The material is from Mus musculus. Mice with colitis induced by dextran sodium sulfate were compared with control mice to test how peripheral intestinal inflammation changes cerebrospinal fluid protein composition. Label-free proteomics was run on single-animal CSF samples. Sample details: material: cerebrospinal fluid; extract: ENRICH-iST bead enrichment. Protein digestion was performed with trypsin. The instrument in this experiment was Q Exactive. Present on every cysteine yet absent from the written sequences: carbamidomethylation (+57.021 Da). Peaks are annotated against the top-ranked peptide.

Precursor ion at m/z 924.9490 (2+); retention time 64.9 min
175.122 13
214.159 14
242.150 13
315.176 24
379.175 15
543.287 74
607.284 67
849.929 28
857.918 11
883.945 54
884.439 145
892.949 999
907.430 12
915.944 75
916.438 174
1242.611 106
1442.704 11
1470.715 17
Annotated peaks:
* 175.122 = y1
* 379.175 = y3
* 607.284 = y5
* 242.150 = b2
* 1242.611 = b11
* 1470.715 = b13
* 315.176 = y3-64
* 543.287 = y5-64
* 214.159 = a2
* 892.949 = p-64^2
* 915.944 = p-18^2
* 916.438 = p-17^2
Call: QLVAGVNYFLDVEM(ox)GR plus a sodium ion in place of a proton (+21.982 Da), site not determined [about even, 40%]; or other [about even, 60%]